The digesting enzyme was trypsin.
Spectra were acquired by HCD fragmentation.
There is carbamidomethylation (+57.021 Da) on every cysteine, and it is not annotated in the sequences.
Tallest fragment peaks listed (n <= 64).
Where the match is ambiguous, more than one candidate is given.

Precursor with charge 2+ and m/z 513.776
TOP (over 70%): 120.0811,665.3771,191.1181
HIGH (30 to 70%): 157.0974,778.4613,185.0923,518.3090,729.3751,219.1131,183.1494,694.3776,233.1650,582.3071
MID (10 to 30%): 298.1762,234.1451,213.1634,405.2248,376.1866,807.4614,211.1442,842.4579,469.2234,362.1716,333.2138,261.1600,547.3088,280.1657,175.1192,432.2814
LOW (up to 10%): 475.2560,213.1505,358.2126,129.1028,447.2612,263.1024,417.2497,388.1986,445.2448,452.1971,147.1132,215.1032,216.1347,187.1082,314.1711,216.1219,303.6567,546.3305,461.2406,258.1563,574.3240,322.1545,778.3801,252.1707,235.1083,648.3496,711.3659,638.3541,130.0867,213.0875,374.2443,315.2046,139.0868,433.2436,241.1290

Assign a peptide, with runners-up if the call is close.
SPLFIFM[+15.9949]R, probability 0.99

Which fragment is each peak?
{"175.1192": "y1+ +R", "322.1545": "y2+ +M[+15.9949]", "469.2234": "y3+ +F", "582.3071": "y4+ +I", "729.3751": "y5+ +F", "842.4579": "y6+ +L", "185.0923": "b2+ +SP", "298.1762": "b3+ +L", "445.2448": "b4+ +F", "258.1563": "y2-CH4SO+", "405.2248": "y3-CH4SO+", "452.1971": "y3-NH3+", "518.3090": "y4-CH4SO+", "665.3771": "y5-CH4SO+", "778.4613": "y6-CH4SO+", "280.1657": "b3-H2O+", "157.0974": "a2+", "417.2497": "a4+", "358.2126": "int PLF", "374.2443": "int LFI", "120.0811": "F immonium"}
Probably co-isolated: AFLFDVVSK (2+, m/z 513.29): y1+ 147.1132, b2+ 219.1131, y2+ 234.1451, y3+ 333.2138, y4+ 432.2814, y5+ 547.3088, y6+ 694.3776, y7+ 807.4614